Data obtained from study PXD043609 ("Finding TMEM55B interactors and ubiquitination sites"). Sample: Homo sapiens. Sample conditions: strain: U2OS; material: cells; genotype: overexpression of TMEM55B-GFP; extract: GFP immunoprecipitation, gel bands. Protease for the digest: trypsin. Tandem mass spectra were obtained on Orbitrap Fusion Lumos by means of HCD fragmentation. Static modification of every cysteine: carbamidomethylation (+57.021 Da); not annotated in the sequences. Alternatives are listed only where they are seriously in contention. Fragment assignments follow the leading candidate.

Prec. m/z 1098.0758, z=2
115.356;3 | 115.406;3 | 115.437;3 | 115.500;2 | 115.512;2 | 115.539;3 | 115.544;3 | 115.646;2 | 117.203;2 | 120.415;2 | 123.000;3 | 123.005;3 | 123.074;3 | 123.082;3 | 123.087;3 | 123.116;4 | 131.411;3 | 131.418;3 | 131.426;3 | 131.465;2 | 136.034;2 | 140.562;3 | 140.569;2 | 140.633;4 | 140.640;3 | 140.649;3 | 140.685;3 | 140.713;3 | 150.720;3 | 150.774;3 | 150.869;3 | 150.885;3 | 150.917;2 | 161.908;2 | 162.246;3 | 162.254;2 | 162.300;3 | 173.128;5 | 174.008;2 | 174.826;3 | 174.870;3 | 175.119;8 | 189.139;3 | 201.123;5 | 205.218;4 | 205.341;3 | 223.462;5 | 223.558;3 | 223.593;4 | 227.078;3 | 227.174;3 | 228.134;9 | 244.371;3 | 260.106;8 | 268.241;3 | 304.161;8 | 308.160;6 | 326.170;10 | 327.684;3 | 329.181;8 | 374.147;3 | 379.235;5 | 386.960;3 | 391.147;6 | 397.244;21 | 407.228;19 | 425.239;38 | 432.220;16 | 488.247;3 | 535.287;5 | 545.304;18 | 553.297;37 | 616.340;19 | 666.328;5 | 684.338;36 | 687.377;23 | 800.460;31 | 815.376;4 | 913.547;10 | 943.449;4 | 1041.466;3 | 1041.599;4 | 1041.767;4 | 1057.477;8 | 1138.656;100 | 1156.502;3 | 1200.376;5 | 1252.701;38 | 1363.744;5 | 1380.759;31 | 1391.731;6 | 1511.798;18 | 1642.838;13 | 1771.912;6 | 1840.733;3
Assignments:
TV-CO internal 173.13
y1 175.12
TV internal 201.12
IL internal 227.17
VQ internal 228.13
QM internal 260.11
y2 304.16
b3-H2O 308.16
b3 326.17
TVQ internal 329.18
MQN internal 374.15
QMM internal 391.15
a4 397.24
b4-H2O 407.23
b4 425.24
y3 432.22
b5-H2O 535.29
y4 545.30
b5 553.30
y5 616.34
b6-H2O 666.33
b6 684.34
y6 687.38
y7 800.46
b7 815.38
y8 913.55
y9 1041.60
b9 1057.48
y10 1138.66
y11 1252.70
y12 1380.76
y13 1511.80
y14 1642.84
Sequences that fit:
  [Gln->pyro-Glu]-QLTVQMMQNPQILAALQER - fairly confident, 90%
Calculated mass: 2194.1238 Da
Explained intensity: 74%
Protein match: Nucleosome assembly protein 1-like 1 (NAP1L1, P55209)
Residues: 37-55